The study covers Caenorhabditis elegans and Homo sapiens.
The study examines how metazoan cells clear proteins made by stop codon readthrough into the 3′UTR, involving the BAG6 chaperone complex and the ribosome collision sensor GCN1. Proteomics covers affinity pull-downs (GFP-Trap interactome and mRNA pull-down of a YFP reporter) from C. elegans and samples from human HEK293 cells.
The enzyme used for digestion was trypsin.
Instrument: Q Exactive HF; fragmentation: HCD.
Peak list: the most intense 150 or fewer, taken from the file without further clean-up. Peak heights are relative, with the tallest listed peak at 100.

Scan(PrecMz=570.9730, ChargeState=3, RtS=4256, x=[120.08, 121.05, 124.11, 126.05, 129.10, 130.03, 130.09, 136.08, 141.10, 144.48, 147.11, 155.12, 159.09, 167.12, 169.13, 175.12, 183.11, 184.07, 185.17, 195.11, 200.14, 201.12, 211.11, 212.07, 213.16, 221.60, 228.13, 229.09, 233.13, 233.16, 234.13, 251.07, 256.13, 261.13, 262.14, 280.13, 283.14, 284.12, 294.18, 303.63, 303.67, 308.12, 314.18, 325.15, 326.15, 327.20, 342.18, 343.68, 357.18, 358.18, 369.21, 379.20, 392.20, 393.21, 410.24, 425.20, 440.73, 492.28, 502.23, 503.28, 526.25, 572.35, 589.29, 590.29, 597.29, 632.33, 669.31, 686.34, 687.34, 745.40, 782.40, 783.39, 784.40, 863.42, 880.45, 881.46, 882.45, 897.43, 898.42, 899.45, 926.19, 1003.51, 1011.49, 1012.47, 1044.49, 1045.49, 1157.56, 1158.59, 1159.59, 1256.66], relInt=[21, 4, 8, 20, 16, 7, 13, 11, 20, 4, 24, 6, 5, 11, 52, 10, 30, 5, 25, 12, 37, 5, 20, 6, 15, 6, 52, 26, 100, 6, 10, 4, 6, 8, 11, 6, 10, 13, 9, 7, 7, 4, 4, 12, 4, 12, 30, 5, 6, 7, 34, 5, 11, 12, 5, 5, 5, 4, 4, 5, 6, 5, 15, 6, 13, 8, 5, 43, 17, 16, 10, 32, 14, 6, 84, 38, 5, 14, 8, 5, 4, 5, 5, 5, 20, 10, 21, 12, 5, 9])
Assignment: LNNLVLFDK[+57.0215]ATYDK
Assignment confidence: fair, 75%
Competing matches: none
Measured neutral mass: 1709.897 Da
Fragment assignments: imm. F 120.08 | y1-H2O 129.10 | y1-NH3 130.09 | imm. Y 136.08 | y1 147.11 | a2 200.14 | b2-NH3 211.11 | b2 228.13 | y2 262.14 | a3 314.18 | b3-NH3 325.15 | b3-NH3 M+1 326.15 | internal-NLV 327.20 | b3 342.18 | y3 425.20 | y4 526.25 | y5 597.29 | y6 782.40 | y7 897.43 | y10 1256.66